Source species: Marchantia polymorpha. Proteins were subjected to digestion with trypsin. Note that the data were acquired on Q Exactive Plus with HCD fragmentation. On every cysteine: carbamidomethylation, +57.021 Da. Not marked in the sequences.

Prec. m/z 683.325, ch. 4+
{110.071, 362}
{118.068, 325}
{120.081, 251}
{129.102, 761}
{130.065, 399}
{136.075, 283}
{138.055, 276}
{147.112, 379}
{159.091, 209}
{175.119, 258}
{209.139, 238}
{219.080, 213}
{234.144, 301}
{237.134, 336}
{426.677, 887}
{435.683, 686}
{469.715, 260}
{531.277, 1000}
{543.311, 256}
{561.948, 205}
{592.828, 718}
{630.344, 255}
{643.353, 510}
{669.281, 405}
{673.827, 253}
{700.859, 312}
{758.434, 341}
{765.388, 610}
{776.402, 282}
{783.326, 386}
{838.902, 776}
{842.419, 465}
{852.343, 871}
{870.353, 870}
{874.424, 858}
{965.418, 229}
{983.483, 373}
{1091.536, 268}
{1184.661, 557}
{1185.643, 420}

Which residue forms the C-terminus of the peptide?
The residue is lysine (K).

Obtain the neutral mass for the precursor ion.
Computed: 2729.271 Da. Method: (m/z − 1.00728) × 4.

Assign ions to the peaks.
ion	m/z
y1+ +K	147.112
y2+ +S	234.144
y5+ +PEA	531.277
y6+ +V	630.344
y7+ +K	758.434
y11+	1184.661
y11++	592.828
y12++ +T	643.353
y13++ +D	700.859
y14++ +E	765.388
y15++ +M[Oxidation]	838.902
y16++ +A	874.424
b2+ +HV	237.134
b6+	669.281
b7+ +N	783.326
b8+ +S	870.353
b8++	435.683
y1-H2O+	129.102
y16-CH4SO++	842.419
b8-H2O+	852.343
b8-H2O++	426.677
b9-H2O+	965.418
a2+	209.139
internal-AM[Oxidation]	219.080
H immonium	110.071

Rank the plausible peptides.
HVSESENSLAM[Oxidation]EDTPTEVKVPEASK 99%

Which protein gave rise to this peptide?
Uncharacterized protein (Mp_1g01130, A0AAF6AK76), residues 1145 to 1169; it is shared, with other genes numbering 1.

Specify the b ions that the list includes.
b2, b6, b7 and b8.